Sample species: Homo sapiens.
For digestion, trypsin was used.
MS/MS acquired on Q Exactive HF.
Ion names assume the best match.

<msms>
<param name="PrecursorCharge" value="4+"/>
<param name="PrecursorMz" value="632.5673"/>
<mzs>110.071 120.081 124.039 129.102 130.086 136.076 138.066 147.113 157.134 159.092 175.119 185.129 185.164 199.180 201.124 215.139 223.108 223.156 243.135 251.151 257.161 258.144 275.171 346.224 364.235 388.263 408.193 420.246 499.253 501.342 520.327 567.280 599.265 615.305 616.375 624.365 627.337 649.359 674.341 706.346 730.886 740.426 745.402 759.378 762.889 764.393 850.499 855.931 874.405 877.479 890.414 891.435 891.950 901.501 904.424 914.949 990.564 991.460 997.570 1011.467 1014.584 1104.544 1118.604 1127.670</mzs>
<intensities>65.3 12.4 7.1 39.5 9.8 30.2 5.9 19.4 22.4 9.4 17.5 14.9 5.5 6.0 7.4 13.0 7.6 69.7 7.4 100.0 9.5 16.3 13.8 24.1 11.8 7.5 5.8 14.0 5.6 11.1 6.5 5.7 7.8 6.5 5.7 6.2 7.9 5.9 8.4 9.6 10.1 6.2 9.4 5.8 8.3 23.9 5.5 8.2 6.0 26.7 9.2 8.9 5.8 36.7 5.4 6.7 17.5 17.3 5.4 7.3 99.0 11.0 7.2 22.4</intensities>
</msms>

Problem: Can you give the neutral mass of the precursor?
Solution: First m/z − 1.00728, then × 4: 2526.240 Da.

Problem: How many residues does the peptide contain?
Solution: Residues: 20.

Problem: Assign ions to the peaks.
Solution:
  147.113 y(1) +K
  408.193 y(3) +NM[+15.9949]
  874.405 y(7)
  1011.467 y(8) +H
  706.346 y(11)^2+ +TLW
  762.889 y(12)^2+ +L
  243.135 b(2) +IE
  499.253 b(4) +QQ
  904.424 b(7) +YQN
  891.950 b(14)^2+
  129.102 y(1)-H2O
  130.086 y(1)-NH3
  730.886 y(12)-CH4SO^2+
  215.139 a(2)
  110.071 immonium H
  136.076 immonium Y
  159.092 immonium W

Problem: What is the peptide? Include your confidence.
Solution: IEQQYQNVLTLWHESHINM[+15.9949]K
Reliability: firm, 99%

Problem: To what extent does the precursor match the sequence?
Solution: Theoretical m/z 632.5654; mass error +3.0 ppm.